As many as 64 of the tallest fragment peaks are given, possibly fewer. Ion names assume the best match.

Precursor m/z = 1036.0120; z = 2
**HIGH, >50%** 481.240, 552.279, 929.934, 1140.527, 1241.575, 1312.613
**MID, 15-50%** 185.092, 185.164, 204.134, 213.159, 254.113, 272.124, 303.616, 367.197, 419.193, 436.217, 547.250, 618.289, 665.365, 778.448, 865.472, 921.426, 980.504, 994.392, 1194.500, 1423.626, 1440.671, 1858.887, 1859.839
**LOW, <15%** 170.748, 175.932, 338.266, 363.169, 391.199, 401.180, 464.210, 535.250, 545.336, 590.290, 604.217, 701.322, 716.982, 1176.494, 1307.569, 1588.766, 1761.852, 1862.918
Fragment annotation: 204.134 -> y2, 367.197 -> y3, 481.240 -> y4, 552.279 -> y5, 665.365 -> y6, 778.448 -> y7, 865.472 -> y8, 980.504 -> y9, 1140.527 -> y10, 1241.575 -> y11, 1312.613 -> y12, 1440.671 -> y13, 1858.887 -> y17, 929.934 -> y17++, 213.159 -> b2, 464.210 -> y4-NH3, 535.250 -> y5-NH3, 1423.626 -> y13-NH3, 921.426 -> y17-NH3++, 185.164 -> a2, 185.092 -> internal-PS, 254.113 -> internal-PSS-H2O, 272.124 -> internal-PSS, 419.193 -> internal-PSSF, 547.250 -> internal-PSSFQ, 618.289 -> internal-PSSFQA
Proposed peptide: VIPSSFQATC(cam)DSLIANYGK [firm]
Molecular formula: C91H143N23O30S | Calculated mass: 2070.0092 Da | Precursor mass error: +0.1 ppm | Intensity explained: 76% | Cleavages seen: 13 of 18 | Source protein: Saposin B domain-containing protein (DDB_G0286651, Q54LG3) | Organism: Dictyostelium discoideum

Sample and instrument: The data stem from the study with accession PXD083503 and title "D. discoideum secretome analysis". Sample from Dictyostelium discoideum. Recorded for this sample: material: culture supernatant (secretome); treatment: starvation; time: 6 h; medium: phosphate buffer-sorbitol with 100 µM CaCl2. Enzyme: trypsin. Data acquired on Q Exactive.